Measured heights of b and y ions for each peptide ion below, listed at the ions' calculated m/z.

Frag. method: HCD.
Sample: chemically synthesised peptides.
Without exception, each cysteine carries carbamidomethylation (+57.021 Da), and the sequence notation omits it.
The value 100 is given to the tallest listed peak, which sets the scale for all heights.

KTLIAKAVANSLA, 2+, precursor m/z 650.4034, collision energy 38
203.139; 100 y2
230.150; 82 b2
290.171; 12 y3
328.229; 59 b6 2+
343.234; 59 b3
363.747; 6 b7 2+
413.281; 18 b8 2+
448.800; 12 b9 2+
456.318; 94 b4
505.821; 6 b10 2+
527.355; 100 b5
549.338; 24 b11 2+
655.450; 41 b6
726.487; 59 b7
773.452; 12 y8
825.556; 41 b8
844.489; 24 y9
896.593; 35 b9
957.573; 12 y10
1010.636; 18 b10
1070.657; 12 y11
1097.668; 29 b11

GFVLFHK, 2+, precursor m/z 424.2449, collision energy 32
147.113; 12 y1
205.097; 78 b2
272.666; 2 y4 2+
284.172; 100 y2
304.166; 18 b3
322.200; 10 y5 2+
395.734; 4 y6 2+
431.240; 60 y3
544.324; 74 y4
643.393; 63 y5

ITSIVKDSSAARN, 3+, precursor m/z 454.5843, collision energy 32
133.061; 4 y1
215.139; 30 b2
289.162; 2 y2
302.171; 16 b3
360.199; 10 y3
379.226; 3 b7 2+
424.715; 51 y8 2+
431.236; 13 y4
474.249; 42 y9 2+
514.324; 1 b5
518.268; 17 y5
530.791; 11 y10 2+
574.307; 65 y11 2+
605.300; 50 y6
624.831; 62 y12 2+
720.327; 100 y7
848.422; 64 y8
947.490; 35 y9

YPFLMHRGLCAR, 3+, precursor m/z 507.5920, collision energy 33
175.119; 4 y1
261.123; 4 b2
366.700; 2 y6 2+
406.187; 1 y3
408.192; 2 b3
435.230; 8 y7 2+
500.750; 25 y8 2+
501.753; 2 b8 2+
557.292; 58 y9 2+
558.295; 8 b9 2+
576.292; 4 y5
630.826; 100 y10 2+
679.353; 59 y11 2+

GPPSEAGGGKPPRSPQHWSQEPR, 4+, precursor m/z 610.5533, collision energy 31
155.081; 28 b2
175.119; 4 y1
252.134; 3 b3
272.172; 22 y2
468.209; 2 b5
470.225; 2 y7 2+
529.273; 2 y4
534.603; 3 y13 3+
539.246; 2 b6
596.308; 7 y15 3+
615.315; 1 y16 3+
616.305; 6 y5
634.322; 6 y17 3+
658.001; 10 y18 3+
701.016; 8 y19 3+
704.347; 2 y11 2+
723.347; 2 b21 3+
730.026; 20 y20 3+
750.881; 1 b16 2+
752.874; 2 y12 2+
762.377; 100 y21 3+
801.400; 34 y13 2+
802.384; 18 y6
819.411; 2 b17 2+
865.448; 2 y14 2+
893.958; 3 y15 2+
922.469; 6 y16 2+
939.443; 1 y7
950.980; 14 y17 2+
986.498; 8 y18 2+
1051.020; 2 y19 2+

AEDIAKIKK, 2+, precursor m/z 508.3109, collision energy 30
147.113; 51 y1
201.087; 73 b2
275.208; 22 y2
316.114; 87 b3
350.758; 7 y6 2+
388.292; 13 y3
408.271; 60 y7 2+
429.198; 15 b4
472.792; 40 y8 2+
500.235; 17 b5
516.387; 18 y4
587.424; 65 y5
628.330; 7 b6
700.508; 35 y6
741.414; 38 b7
815.535; 100 y7
869.509; 14 b8
944.578; 5 y8

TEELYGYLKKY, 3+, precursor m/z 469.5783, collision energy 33
182.081; 70 y1
231.098; 100 b2
310.176; 70 y2
357.713; 13 y5 2+
360.140; 24 b3
386.224; 20 y6 2+
438.271; 62 y3
551.355; 35 y4
588.819; 24 y9 2+
653.340; 10 y10 2+
714.419; 21 y5
771.440; 93 y6
934.503; 80 y7
1047.587; 11 y8

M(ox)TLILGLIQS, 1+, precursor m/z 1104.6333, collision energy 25
234.108; 9 y2
249.090; 8 b2
347.193; 5 y3
362.174; 21 b3
475.258; 46 b4
517.298; 6 y5
588.343; 33 b5
630.382; 32 y6
645.364; 50 b6
743.466; 11 y7
758.448; 100 b7
856.550; 4 y8
871.532; 70 b8
999.591; 29 b9